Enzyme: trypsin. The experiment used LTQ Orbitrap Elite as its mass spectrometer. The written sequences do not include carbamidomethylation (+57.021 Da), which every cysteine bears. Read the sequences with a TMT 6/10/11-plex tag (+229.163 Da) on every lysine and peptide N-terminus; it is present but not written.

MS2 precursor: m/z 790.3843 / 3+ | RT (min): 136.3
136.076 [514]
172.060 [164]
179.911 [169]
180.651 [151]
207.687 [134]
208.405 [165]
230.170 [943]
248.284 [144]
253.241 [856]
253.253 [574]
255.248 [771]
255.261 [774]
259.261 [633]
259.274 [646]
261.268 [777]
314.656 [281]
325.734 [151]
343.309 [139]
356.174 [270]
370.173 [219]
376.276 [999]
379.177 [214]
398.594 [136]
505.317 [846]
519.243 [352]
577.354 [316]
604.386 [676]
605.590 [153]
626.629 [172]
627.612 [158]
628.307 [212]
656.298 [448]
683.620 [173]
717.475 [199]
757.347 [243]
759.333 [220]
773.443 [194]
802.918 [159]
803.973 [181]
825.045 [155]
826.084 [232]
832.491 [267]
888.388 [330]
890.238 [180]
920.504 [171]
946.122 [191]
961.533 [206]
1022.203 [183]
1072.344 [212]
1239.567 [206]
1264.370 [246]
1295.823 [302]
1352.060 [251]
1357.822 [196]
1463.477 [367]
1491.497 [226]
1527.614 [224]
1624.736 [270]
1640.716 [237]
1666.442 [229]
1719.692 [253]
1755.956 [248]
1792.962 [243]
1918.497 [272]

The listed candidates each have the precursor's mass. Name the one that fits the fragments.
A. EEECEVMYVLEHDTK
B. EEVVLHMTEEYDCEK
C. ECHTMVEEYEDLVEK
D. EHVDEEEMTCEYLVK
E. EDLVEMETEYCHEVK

Best fit: C

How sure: secure, 99%
Marked peaks:
immonium Y: 136.076
intact tag: 230.170
b4-H2O++: 370.173
y1: 376.276
b4++: 379.177
y2: 505.317
b2: 519.243
y3: 604.386
a3: 628.307
b3: 656.298
y4: 717.475
b4: 757.347
y5: 832.491
b5: 888.388
y6: 961.533